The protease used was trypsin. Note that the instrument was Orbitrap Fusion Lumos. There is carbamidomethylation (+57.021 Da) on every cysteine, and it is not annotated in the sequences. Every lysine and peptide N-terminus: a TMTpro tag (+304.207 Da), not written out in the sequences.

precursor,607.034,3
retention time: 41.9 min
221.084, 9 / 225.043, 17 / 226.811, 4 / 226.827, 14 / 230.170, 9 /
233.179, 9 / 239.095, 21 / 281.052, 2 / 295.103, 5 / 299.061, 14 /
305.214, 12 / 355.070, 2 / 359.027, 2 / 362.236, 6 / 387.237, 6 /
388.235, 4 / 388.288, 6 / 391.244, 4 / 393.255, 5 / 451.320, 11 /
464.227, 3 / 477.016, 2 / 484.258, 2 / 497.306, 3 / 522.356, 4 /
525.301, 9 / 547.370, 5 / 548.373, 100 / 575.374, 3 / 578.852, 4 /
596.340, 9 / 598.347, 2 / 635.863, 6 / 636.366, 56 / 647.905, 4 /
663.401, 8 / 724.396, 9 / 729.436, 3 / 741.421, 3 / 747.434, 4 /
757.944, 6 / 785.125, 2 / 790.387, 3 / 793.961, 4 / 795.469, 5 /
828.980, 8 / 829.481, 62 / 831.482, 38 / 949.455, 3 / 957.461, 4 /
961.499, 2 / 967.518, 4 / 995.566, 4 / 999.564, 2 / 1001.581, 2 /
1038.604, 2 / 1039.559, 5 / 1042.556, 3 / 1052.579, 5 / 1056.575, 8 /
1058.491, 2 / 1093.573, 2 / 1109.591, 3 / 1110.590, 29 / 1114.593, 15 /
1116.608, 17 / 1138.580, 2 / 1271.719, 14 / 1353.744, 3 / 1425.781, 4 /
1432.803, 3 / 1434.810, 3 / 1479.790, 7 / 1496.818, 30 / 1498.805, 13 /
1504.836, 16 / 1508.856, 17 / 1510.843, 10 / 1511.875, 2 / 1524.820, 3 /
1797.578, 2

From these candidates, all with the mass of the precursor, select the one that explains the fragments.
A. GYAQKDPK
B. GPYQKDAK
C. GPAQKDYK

GYAQKDPK (A). Matched b and y ions per candidate: 12 for A, 4 for B and 3 for C.

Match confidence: secure, 99%
Ion assignments:
- tag ion, 305.214
- b1, 362.236
- y1, 451.320
- a2, 497.306
- b2, 525.301
- y2, 548.373
- b5^2+, 578.852
- b3, 596.340
- b6^2+, 636.366
- y6^2+, 647.905
- y3, 663.401
- b4, 724.396
- y7^2+, 729.436
- internal-AQKD, 747.434
- internal-YAQK, 795.469
- b6, 1271.719